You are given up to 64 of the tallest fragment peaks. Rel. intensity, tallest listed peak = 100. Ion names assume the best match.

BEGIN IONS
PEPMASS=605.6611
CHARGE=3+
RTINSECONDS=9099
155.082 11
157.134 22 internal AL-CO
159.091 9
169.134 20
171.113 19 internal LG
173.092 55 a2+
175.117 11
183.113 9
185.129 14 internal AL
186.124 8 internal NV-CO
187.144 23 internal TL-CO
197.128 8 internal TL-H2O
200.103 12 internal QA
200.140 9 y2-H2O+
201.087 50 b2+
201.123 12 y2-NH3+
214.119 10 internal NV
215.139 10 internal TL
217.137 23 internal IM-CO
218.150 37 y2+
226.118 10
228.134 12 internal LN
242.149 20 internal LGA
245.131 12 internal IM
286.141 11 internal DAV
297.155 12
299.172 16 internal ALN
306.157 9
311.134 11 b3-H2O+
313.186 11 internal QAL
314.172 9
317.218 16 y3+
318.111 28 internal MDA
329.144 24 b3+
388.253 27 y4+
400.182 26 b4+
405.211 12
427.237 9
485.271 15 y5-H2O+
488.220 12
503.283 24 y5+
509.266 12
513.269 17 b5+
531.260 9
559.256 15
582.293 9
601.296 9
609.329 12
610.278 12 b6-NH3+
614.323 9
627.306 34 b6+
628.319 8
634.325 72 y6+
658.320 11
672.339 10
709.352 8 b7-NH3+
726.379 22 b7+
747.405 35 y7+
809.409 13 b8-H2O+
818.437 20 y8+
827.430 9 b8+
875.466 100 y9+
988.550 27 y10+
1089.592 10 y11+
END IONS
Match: AEQALNVTLGAIMDAVAK 0.99
Molecular formula: C78H135N21O26S | Monoisotopic mass: 1813.9608 Da | Mass error: +0.4 ppm | Intensity explained: 80% | Bond coverage: 15 of 17 | Source protein: Histone-like DNA-binding protein (HU) (hup, Q1LHG6) | Residues: 22-39 | Measured neutral mass: 1813.961 Da

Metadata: Taxonomy: Cupriavidus metallidurans CH34. Sample details: medium: Tris-buffered mineral salt medium with sodium gluconate. The protease here was trypsin. Instrument: Orbitrap Exploris 480 (fragmentation by HCD).